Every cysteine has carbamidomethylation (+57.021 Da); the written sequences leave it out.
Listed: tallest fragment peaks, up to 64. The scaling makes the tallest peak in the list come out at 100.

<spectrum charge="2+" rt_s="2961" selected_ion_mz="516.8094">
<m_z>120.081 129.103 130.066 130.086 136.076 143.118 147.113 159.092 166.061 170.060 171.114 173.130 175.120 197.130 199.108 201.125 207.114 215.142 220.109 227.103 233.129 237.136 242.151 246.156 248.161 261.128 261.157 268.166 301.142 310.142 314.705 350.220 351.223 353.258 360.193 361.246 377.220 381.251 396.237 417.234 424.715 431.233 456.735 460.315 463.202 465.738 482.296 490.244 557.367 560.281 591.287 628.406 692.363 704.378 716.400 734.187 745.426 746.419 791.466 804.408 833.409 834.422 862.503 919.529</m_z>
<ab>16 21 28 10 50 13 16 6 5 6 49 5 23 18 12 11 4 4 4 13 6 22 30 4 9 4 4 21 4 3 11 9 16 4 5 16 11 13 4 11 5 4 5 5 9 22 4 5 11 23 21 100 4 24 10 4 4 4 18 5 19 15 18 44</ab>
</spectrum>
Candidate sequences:
#1 LGAYPAVLTK | high
Modified residues: none
Elemental formula: C49H81N11O13
Theoretical neutral mass: 1031.6015 Da
Share of listed intensity explained: 53%
Measured neutral mass: 1031.604 Da
Order not shown by the fragments: P5-A6
What each peak is: 147.11 (y1), 248.16 (y2), 361.25 (y3), 460.32 (y4), 628.41 (y6), 314.71 (y6²⁺), 791.47 (y7), 396.24 (y7²⁺), 862.50 (y8), 919.53 (y9), 171.11 (b2), 242.15 (b3), 129.10 (y1-H2O), 130.09 (y1-NH3), 143.12 (a2), 197.13 (internal-LT-H2O), 215.14 (internal-LT), 268.17 (internal-PAV), 381.25 (internal-PAVL), 431.23 (internal-YPAV), 482.30 (internal-PAVLT), 136.08 (imm. Y)

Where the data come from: The proteins were cleaved with trypsin. Mass spectrometer: Q Exactive. Fragmentation method: HCD.